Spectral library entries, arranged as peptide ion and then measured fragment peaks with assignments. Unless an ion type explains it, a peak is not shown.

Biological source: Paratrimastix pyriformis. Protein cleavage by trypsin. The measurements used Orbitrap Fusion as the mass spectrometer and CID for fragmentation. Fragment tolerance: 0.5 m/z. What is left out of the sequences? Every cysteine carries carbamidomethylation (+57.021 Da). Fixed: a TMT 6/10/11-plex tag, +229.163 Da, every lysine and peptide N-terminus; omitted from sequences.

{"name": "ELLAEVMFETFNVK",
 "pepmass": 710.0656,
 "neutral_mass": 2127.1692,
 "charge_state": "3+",
 "mass_to_charge": [376.40,377.38,442.98,475.44,476.31,508.46,548.53,572.37,573.18,581.85,585.38,589.28,646.62,688.30,697.17,719.40,736.46,737.42,761.73,785.45,786.40,837.42,838.53,877.42,884.68,966.52,967.63,1015.63,1016.68,1162.65,1291.71,1292.87],
 "y": [42.6,7.9,8.6,13.8,2.5,10.9,4.4,4.5,1.5,7.4,2.0,23.8,13.3,9.7,24.2,3.3,8.7,3.8,36.6,5.2,1.9,6.5,2.1,100.0,10.4,2.4,1.5,11.7,9.5,3.4,2.3,2.2],
 "ion": ["y1","y1 isotope","b6 2+","y2","y2 isotope","b7 2+","y7-H2O 2+","y3-NH3","y3-NH3 isotope","b8 2+","b3","y3","b9 2+","b10-H2O 2+ or b10-NH3 2+","b10 2+","y4-NH3","y4","y4 isotope","b11-H2O 2+","b5","b5 isotope","y5","y5 isotope","b13 2+","b6","y6","y6 isotope","b7","b7 isotope","b8","b9","b9 isotope"]}
Posterior probability: 99%

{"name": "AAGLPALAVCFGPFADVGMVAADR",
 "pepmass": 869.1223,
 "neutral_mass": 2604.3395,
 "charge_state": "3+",
 "mass_to_charge": [361.24,432.29,531.46,542.32,625.04,651.13,653.75,662.36,679.56,719.32,720.36,727.22,801.78,806.89,818.36,823.48,836.89,894.57,933.51,934.51,944.21,993.73,994.74,1004.49,1038.03,1123.56,1153.89,1154.85,1248.72,1249.74,1300.85,1301.92,1305.79,1357.92,1358.85,1452.79,1453.84],
 "y": [37.6,81.1,71.3,44.0,93.6,34.1,31.7,26.4,91.3,99.7,34.6,25.8,46.5,28.4,15.5,38.8,32.9,71.8,64.9,34.5,49.4,100.0,49.2,22.7,17.9,69.4,25.8,17.1,84.2,62.7,39.2,39.8,59.4,47.0,35.8,20.1,22.0],
 "ion": ["y3","y4","y5","b4","y12 2+","b11 2+","y13 2+","y6","b12 2+","y7","y7 isotope","y14 2+","b14 2+","y15 2+","y8","b7","b15 2+","b8 or b16 2+","y9","y9 isotope","b17 2+","b9","b9 isotope","y10","b19 2+","b21 2+","b10","b10 isotope","y12","y12 isotope","b11","b11 isotope","y13","b12","b12 isotope","y14","y14 isotope"]}
Posterior probability: 99%

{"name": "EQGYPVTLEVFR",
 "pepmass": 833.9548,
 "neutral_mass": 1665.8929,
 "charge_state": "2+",
 "mass_to_charge": [331.30,359.24,421.29,459.23,487.30,544.22,550.27,663.36,679.36,707.38,708.35,764.34,804.41,825.13,903.49,960.57,961.71,986.63,1004.50,1005.33,1117.66,1123.69,1124.67,1180.71,1181.57,1246.77,1290.80,1291.79,1308.80,1492.84],
 "y": [12.8,27.3,25.1,6.4,23.9,34.3,19.9,11.2,43.2,98.0,7.3,15.2,6.1,65.2,34.8,100.0,10.8,9.4,15.1,11.9,15.8,12.0,7.5,36.5,7.4,41.3,6.8,17.4,50.0,12.7],
 "ion": ["a1","b1","y3","a2","b2","b3","y4","y5","a4","b4","b4 isotope","y6","b5","precursor-H2O 2+","b6","y8","y8 isotope","b7-H2O","b7","b7 isotope","b8","y9","y9 isotope","y10","y10 isotope","b9","y11-H2O","y11-NH3","y11","b11"]}
Posterior probability: 99%

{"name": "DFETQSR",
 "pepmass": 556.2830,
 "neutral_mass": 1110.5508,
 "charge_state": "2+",
 "mass_to_charge": [175.25,262.18,345.28,390.26,464.25,473.20,491.33,492.26,547.33,593.28,620.36,621.29,622.24,704.28,722.29,767.36,768.49,832.41,850.40,851.51,919.44,937.43],
 "y": [14.1,4.7,50.0,3.7,5.1,3.7,68.9,17.3,100.0,10.8,12.3,83.1,5.3,7.5,21.9,56.4,3.9,7.2,33.2,3.6,3.7,18.8],
 "ion": ["y1","y2","b1","y3","a2","y4-H2O","y4","b2","precursor-H2O 2+","a3","y5","b3","b3 isotope","b4-H2O","b4","y6","y6 isotope","b5-H2O","b5","b5 isotope","b6-H2O","b6"]}
Posterior probability: 99%

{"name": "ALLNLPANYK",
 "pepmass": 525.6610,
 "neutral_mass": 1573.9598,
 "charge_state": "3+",
 "mass_to_charge": [327.39,376.30,377.16,377.87,411.26,414.21,426.43,462.00,467.78,539.31,540.38,600.37,641.40,642.40,653.29,654.23,707.33,724.45,725.47,754.50,804.41,805.50,821.37,822.48,922.53],
 "y": [9.0,35.2,5.0,25.0,100.0,4.5,16.0,20.2,6.6,18.4,3.1,53.1,33.8,7.3,16.3,3.1,3.1,6.0,1.9,79.6,13.5,2.6,15.9,5.4,3.3],
 "ion": ["y3 2+","y1","y1 isotope","b5 2+","y5 2+","b2","b6 2+","b7 2+","y6 2+","y2","y2 isotope","b9 2+","b4","b4 isotope","y3","y3 isotope","y4-NH3","y4","y4 isotope","b5","y5-NH3","y5-NH3 isotope","y5","y5 isotope","b7"]}
Posterior probability: 99%